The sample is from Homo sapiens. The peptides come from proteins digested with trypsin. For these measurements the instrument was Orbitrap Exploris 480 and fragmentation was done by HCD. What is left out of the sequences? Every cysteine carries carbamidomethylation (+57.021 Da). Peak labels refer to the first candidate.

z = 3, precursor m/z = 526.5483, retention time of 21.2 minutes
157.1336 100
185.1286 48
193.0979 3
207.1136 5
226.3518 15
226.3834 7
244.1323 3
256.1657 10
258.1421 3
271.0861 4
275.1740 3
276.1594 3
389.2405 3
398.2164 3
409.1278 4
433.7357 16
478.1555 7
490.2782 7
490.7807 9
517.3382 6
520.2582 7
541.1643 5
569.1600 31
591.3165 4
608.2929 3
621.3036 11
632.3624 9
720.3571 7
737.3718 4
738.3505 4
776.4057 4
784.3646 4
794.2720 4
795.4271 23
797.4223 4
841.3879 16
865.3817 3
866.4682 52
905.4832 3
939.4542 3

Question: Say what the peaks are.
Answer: b4 569.1600, y7 841.3879, y5 621.3036, y4 520.2582, a4 541.1643, b7 794.2720, b3 409.1278, y6 784.3646

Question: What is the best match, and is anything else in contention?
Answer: (pyro)-QHCCPAGYTCNVK
Confidence: firm
Next best: none

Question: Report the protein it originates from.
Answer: Progranulin (GRN, P28799), residues 479 to 491.

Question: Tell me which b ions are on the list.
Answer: b3, b4 and b7.